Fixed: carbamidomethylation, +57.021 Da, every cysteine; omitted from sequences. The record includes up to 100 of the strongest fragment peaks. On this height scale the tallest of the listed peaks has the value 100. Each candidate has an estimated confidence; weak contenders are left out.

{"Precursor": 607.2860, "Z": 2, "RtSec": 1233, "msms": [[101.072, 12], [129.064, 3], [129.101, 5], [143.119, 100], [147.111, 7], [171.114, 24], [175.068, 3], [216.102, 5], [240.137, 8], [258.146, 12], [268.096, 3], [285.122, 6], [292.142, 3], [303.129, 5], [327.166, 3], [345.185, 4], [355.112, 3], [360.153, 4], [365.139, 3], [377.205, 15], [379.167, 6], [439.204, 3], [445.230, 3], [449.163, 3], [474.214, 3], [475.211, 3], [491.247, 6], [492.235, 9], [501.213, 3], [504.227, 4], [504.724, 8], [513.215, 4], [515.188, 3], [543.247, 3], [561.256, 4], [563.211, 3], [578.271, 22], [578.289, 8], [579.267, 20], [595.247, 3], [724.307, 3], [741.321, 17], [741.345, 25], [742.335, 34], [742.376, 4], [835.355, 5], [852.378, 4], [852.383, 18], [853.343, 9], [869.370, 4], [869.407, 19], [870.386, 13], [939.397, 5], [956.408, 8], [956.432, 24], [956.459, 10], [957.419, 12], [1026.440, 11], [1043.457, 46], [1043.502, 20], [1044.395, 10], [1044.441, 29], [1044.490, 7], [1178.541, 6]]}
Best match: GLSSQYSNTEK (50%); or GISSQYSNTEK (50%)
The I/L forms fit the peaks equally well.
Fragment assignments for the leading candidate: 101.072 is imm(Q), 143.119 is a2, 147.111 is y1, 171.114 is b2, 240.137 is b3-H2O, 258.146 is b3, 285.122 is internal SSQ-H2O, 303.129 is internal SSQ, 327.166 is b4-H2O, 377.205 is y3, 474.214 is y4-NH3, 491.247 is y4, 561.256 is y5-NH3, 578.271 is y5, 724.307 is y6-NH3, 741.345 is y6, 852.378 is y7-NH3, 869.407 is y7, 939.397 is y8-NH3, 956.432 is y8, 1026.440 is y9-NH3, 1043.457 is y9

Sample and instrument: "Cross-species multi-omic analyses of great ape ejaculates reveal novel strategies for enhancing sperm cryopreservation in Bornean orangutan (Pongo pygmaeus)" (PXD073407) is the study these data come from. Species listed for the study: Pan troglodytes and Pongo pygmaeus. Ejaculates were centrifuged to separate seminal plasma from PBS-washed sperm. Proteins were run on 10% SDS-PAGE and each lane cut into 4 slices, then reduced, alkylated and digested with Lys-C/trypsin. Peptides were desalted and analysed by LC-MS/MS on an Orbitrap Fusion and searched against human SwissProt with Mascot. The sample: material: seminal plasma. Protease: trypsin. MS/MS acquired on Orbitrap Fusion.